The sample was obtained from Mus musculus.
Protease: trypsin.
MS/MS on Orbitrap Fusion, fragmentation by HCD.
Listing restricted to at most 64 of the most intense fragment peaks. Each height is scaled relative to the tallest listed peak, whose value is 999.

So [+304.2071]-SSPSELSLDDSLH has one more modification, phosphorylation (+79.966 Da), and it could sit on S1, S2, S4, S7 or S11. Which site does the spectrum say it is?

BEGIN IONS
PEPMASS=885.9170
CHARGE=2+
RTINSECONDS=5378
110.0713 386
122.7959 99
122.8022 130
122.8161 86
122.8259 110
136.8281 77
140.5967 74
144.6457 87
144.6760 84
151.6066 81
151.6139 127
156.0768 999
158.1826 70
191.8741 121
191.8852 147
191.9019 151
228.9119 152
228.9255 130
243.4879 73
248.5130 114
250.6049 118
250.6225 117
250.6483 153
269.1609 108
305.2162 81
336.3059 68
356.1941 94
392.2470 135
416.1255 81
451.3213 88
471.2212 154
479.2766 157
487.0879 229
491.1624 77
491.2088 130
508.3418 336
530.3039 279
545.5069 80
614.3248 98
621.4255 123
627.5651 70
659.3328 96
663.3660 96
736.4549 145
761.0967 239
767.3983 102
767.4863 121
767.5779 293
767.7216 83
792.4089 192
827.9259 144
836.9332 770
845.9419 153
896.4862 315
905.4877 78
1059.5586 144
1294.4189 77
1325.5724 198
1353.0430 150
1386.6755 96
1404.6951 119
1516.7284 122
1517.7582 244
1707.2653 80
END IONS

S7 fits b4+ at 663.3660, b5+ at 792.4089 and b6+ at 905.4877; the alternative, S4, fails to. It is S7, and not S11, that fits y3+ at 356.1941 and y4+ at 471.2212. The ion evidence from b2+ at 479.2766, b4+ at 663.3660 and b5+ at 792.4089 matches a modified S7 and not a modification on S2. site: S7 | peptide: [+304.2071]-SSPSELS[+79.9663]LDDSLH.

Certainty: 99%
Ions assigned: 110.0713 imm(H), 156.0768 y1+, 269.1609 y2+, 305.2162 intact tag, 356.1941 y3+, 392.2470 b1+, 471.2212 y4+, 479.2766 b2+, 663.3660 b4+, 792.4089 b5+, 836.9332 prec-H3PO4++, 905.4877 b6+, 1404.6951 b11-H3PO4+, 1517.7582 b12-H3PO4+